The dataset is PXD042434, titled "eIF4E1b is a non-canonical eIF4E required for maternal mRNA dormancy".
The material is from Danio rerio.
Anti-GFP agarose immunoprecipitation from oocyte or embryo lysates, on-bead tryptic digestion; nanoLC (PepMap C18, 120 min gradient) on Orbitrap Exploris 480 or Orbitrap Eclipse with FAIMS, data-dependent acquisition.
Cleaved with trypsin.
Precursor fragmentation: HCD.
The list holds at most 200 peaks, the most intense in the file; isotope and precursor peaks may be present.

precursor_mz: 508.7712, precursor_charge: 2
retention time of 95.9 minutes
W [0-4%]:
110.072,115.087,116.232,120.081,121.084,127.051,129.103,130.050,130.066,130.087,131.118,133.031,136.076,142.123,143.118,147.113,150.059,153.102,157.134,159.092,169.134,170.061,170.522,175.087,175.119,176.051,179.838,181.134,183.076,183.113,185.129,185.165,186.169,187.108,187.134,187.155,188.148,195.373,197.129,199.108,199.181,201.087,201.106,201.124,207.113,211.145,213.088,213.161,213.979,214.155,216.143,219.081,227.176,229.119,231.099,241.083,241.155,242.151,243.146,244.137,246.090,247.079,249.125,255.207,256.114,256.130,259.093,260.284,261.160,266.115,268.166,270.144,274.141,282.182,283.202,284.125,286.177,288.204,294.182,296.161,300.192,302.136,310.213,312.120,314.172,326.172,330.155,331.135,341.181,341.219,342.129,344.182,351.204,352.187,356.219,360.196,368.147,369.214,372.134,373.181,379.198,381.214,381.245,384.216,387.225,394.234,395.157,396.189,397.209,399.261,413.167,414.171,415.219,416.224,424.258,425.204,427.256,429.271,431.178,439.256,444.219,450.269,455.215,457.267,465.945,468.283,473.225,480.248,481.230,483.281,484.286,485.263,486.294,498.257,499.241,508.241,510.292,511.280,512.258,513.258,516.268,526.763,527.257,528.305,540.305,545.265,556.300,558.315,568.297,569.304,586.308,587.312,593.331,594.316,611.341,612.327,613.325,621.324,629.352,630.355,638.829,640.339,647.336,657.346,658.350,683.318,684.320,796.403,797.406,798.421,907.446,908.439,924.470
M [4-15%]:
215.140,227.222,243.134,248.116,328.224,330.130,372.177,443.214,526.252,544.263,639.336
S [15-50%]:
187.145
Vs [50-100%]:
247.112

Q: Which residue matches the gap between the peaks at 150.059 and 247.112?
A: The match is proline (P): gap 97.053, residue mass 97.053.

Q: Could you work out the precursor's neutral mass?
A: From (m/z − 1.00728) × 2 we get 1015.528 Da.

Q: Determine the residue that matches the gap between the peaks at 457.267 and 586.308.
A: Observed difference: 129.041. Matching residue: glutamate (E). Residue mass: 129.043.

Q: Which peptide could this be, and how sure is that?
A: {"TIIEEAIPM": 0.99}

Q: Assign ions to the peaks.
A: 150.059 = y1 +M, 247.112 = y2 +P, 360.196 = y3 +I, 215.140 = b2 +TI, 328.224 = b3 +I, 457.267 = b4 +E, 586.308 = b5 +E, 657.346 = b6 +A, 197.129 = b2-18, 310.213 = b3-18, 439.256 = b4-18, 568.297 = b5-18, 639.336 = b6-18, 187.145 = a2, 429.271 = a4, 558.315 = a5, 629.352 = a6, 157.134 = int. AI-28, 183.076 = int. EA-18, 185.129 = int. AI, 199.181 = int. II-28, 201.087 = int. EA, 211.145 = int. IP, 227.176 = int. II, 231.099 = int. EE-28, 241.083 = int. EE-18, 243.134 = int. IE, 259.093 = int. EE, 282.182 = int. AIP, 296.161 = int. EAI-18, 312.120 = int. EEA-18, 314.172 = int. EAI, 330.130 = int. EEA, 356.219 = int. IIE, 372.177 = int. IEE, 443.214 = int. IEEA, 485.263 = int. IIEE, 188.148 = a2 iso1, 216.143 = b2 iso1, 244.137 = int. IE iso1, 248.116 = y2 iso1, 331.135 = int. EEA iso1, 373.181 = int. IEE iso1, 444.219 = int. IEEA iso1, 569.304 = b5-18 iso1, 587.312 = b5 iso1, 630.355 = a6 iso1, 640.339 = b6-18 iso1, 658.350 = b6 iso1

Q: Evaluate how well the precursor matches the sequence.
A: Using the theoretical m/z of 508.7703, one obtains an error of +1.8 ppm.

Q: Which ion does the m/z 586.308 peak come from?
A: Peak at m/z 586.308, assigned b5: the first 5 residues (TIIEE), charge 1+.